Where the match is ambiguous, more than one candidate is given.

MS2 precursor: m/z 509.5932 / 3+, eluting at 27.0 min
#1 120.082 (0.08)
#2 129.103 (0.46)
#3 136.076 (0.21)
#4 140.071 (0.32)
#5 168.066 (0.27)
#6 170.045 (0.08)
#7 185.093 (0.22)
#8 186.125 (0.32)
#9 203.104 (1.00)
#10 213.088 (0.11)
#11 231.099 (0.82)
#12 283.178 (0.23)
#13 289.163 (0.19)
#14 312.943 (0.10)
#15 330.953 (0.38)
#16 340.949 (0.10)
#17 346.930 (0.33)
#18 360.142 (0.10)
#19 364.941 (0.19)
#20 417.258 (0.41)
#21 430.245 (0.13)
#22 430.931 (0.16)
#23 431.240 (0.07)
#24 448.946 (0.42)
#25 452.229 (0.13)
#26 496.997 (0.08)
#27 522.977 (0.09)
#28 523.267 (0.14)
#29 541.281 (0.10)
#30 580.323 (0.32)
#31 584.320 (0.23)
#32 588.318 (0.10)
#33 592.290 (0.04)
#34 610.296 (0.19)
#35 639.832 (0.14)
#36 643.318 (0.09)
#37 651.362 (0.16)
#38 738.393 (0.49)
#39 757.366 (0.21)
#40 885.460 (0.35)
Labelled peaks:
203.104: a2
231.099: b2
738.393: y7
129.103: y1-H2O
417.258: y4
885.460: y8
186.125: int GK
580.323: y5
283.178: int PGK
584.320: y11++
136.076: immonium Y
651.362: y6
639.832: y12-H2O++
430.245: int PGKF
213.088: b2-H2O
360.142: b3
588.318: int PGKFSA
120.082: immonium F
Proposed peptide: TEEPGKFSAYGGRK
Match confidence: very high
Formula: C67H103N19O22 | Precursor error: +3.4 ppm | Intensity explained: 59% | Protein match: Odorant-binding protein 2a (OBP2A, Q9NY56) | Position in protein: 84-97 | Protein's organism: Homo sapiens | Precursor neutral mass: 1525.758 Da | Order not shown by the fragments: T1-E2, P4-K6, G11-K14

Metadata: The sample comes from Homo sapiens. The enzyme used for digestion was trypsin. Fragmentation type: HCD.